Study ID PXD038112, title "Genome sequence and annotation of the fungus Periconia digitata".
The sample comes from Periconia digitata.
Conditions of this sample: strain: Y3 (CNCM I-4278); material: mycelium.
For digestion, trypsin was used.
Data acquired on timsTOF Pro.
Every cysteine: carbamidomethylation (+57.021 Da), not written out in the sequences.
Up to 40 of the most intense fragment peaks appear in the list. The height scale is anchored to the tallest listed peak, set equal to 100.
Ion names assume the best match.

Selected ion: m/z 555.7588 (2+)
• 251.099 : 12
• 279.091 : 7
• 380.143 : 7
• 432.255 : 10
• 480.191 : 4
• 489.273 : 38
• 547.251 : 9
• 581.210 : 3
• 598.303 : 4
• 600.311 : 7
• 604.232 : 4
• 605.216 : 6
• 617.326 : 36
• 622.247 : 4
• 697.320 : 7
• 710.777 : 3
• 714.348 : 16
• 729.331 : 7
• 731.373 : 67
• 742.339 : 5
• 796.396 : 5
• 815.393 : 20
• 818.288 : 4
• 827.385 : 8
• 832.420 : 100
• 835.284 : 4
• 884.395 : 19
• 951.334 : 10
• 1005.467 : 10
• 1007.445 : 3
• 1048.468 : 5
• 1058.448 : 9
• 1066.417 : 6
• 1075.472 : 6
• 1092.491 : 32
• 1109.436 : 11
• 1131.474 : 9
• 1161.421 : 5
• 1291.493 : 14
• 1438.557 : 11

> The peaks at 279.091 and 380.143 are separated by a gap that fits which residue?
The separation is 101.052, consistent with threonine (T) at residue mass 101.048.

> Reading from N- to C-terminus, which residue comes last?
R, that is, arginine.

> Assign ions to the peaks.
a2 at 251.099 | b2 at 279.091 | b3 at 380.143 | y4 at 432.255 | y5 at 489.273 | parent-NH3 2+ at 547.251 | y6-NH3 at 600.311 | b5-H2O at 604.232 | b5-NH3 at 605.216 | y6 at 617.326 | b5 at 622.247 | y7-NH3 at 714.348 | y7 at 731.373 | y8-NH3 at 815.393 | y8 at 832.420

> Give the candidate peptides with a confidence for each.
DYTNQGGLSR [almost certain, 99%]

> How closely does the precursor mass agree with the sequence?
Since the calculated m/z is 555.7624, the error works out to -6.4 ppm.

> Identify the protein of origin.
NADP-dependent oxidoreductase domain-containing protein (PDIGIT_LOCUS109, A0A9W4XFX1), residues 125 to 134.

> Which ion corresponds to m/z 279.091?
Peak at m/z 279.091, assigned b2: the first 2 residues (DY), charge 1+.

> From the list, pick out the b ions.
b2, b3 and b5.